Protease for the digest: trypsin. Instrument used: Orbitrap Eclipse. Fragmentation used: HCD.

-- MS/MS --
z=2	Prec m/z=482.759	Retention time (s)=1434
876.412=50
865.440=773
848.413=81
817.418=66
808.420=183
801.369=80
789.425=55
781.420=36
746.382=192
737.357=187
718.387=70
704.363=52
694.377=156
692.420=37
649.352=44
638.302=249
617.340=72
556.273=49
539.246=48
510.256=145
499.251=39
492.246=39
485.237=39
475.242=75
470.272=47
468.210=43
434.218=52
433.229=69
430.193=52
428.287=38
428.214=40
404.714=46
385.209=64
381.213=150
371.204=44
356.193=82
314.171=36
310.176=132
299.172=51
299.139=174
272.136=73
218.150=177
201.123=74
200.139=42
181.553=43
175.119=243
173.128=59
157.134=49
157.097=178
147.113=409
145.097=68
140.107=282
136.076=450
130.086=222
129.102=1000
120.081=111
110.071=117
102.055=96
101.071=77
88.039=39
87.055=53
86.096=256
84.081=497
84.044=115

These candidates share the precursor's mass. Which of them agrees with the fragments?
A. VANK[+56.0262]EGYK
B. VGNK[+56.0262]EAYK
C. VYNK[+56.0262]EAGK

B, which is VGNK[+56.0262]EAYK.

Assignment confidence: 90%
Annotated peaks: Imm-E-H2O 84.044, Imm-K-NH3 84.081, Imm-N 87.055, Imm-E 102.055, a2 129.102, y1-NH3 130.086, Imm-Y 136.076, y1 147.113, b2 157.097, internal-NK[+56.0262] 299.172, y2 310.176, internal-K[+56.0262]E 314.171, internal-GNK[+56.0262] 356.193, y3 381.213, internal-K[+56.0262]EA 385.209, y6(2+) 404.714, internal-NK[+56.0262]E 428.214, y7(2+) 433.229, internal-GNK[+56.0262]E 485.237, y4-H2O 492.246, internal-NK[+56.0262]EA 499.251, y4 510.256, y5 694.377, y6 808.420, y7-NH3 848.413, y7 865.440